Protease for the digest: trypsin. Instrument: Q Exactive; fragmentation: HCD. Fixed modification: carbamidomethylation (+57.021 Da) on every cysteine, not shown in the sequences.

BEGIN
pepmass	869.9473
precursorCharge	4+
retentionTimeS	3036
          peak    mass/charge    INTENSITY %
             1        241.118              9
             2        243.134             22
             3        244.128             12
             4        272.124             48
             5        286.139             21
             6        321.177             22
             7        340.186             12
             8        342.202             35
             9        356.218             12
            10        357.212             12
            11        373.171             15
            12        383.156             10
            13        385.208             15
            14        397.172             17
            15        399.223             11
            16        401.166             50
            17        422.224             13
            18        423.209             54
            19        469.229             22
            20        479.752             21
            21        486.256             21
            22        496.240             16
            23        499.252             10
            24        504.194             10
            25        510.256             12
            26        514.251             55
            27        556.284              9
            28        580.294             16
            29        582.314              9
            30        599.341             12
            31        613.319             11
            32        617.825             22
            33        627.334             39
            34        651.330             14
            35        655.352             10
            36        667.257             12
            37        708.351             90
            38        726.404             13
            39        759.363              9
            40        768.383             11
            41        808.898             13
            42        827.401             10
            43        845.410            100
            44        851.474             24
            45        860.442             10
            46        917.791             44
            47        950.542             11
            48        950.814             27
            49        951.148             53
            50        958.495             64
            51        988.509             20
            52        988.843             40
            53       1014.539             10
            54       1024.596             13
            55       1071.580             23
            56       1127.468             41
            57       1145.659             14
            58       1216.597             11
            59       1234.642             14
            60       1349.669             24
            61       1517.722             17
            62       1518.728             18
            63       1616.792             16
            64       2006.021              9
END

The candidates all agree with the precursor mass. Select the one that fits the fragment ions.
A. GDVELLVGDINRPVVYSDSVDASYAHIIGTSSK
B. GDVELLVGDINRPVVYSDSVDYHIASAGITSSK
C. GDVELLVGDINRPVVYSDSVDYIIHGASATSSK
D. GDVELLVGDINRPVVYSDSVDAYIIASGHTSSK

Option C. Match counts for b and y ions: 16 for A, 16 for B, 23 for C and 16 for D.

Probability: 99%
Fragment assignments: 321.177 y3; 422.224 y4; 580.294 y6; 651.330 y7; 708.351 y8; 845.410 y9; 423.209 y9++; 958.495 y10; 479.752 y10++; 1071.580 y11; 1234.642 y12; 617.825 y12++; 1349.669 y13; 768.383 y15++; 860.442 y24+++; 917.791 y26+++; 950.814 y27+++; 988.509 y28+++; 272.124 b3; 401.166 b4; 514.251 b5; 627.334 b6; 726.404 b7; 827.401 y9-H2O; 383.156 b4-H2O; 496.240 b5-H2O; 244.128 a3; 373.171 a4; 486.256 a5; 599.341 a6; 243.134 int(EL); 286.139 int(GDI); 342.202 int(VEL); 356.218 int(ELL); 385.208 int(LVGD); 951.148 y27+++ 13C; 988.843 y28+++ 13C